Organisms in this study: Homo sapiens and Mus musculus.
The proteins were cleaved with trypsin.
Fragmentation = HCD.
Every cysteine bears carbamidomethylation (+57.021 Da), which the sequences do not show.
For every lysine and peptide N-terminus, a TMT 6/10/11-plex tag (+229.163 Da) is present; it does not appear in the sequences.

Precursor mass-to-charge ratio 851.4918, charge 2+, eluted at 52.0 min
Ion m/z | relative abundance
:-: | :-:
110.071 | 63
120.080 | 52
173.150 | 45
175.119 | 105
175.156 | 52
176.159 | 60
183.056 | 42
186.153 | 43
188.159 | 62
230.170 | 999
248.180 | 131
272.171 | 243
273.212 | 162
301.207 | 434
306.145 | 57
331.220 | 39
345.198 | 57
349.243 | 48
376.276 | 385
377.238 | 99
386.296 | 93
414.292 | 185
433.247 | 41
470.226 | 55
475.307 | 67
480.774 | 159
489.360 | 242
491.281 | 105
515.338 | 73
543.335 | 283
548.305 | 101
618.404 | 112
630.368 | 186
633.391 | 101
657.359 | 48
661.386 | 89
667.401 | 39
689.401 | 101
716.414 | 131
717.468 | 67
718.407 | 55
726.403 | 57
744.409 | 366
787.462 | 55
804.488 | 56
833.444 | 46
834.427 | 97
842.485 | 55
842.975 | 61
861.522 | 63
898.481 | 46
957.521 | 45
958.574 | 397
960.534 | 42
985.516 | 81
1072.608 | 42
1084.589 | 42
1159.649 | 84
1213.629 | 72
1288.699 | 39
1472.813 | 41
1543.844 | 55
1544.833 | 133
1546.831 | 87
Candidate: AIESNPGSVELK
Match confidence: near certain, 99%
Other candidates: none found
Mods: only the fixed ones
Formula: C69[13C]8H130N16[15N]2O24
Calculated mass: 1700.9714 Da
Error: -1.4 ppm
Explained intensity: 64%
Bond coverage: 11 of 11
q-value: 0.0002
Source protein: Nuclear exosome regulator NRDE2 (Nrde2, Q80XC6)
Protein positions: 382-393
Identified fragments: 230.170 = intact tag; 301.207 = b1; 958.574 = y7; 376.276 = y1; 744.409 = b5; 543.335 = b3; 489.360 = y2; 630.368 = b4; 414.292 = b2; 273.212 = a1; 716.414 = a5; 618.404 = y3; 386.296 = a2; 1159.649 = y9; 985.516 = b8; 515.338 = a3; 1213.629 = b10; 717.468 = y4; 861.522 = y6; 842.975 = precursor-NH3++; 726.403 = b5-H2O; 842.485 = precursor-H2O++; 470.226 = int. PGSVE; 898.481 = b7; 957.521 = a8; 1084.589 = b9; 1072.608 = y8; 1288.699 = y10